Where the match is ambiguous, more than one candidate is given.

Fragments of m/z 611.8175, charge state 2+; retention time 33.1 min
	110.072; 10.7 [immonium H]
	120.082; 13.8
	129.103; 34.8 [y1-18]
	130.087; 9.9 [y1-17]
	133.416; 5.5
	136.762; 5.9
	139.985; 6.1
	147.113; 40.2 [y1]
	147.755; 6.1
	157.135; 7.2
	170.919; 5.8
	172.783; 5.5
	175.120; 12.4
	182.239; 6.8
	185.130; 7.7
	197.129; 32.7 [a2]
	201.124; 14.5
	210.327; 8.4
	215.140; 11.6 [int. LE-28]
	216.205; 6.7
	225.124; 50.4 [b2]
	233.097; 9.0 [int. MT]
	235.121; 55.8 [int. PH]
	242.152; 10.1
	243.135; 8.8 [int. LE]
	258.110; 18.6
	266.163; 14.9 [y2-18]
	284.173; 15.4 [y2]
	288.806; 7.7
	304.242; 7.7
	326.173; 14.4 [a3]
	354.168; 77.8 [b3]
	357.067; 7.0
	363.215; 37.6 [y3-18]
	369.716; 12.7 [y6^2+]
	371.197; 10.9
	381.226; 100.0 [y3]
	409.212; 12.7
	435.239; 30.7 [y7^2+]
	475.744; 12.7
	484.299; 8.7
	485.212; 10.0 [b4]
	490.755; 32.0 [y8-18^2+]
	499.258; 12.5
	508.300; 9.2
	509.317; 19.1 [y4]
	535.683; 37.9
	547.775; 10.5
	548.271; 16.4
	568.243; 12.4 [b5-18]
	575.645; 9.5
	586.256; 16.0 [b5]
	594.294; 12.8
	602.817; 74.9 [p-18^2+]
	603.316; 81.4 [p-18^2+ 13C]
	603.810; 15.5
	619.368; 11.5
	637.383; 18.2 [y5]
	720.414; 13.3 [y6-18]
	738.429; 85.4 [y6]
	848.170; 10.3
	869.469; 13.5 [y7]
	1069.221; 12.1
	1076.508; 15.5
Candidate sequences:
1. (-17.03)-QLEMTQKPHK: 99%
PTMs: cyclisation to pyroglutamate on the N-terminus
Chemical formula: C53H87N15O16S
Calculated mass: 1221.6176 Da
Bonds covered: 8 of 9

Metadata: The sample derives from Homo sapiens. Fragmented using HCD.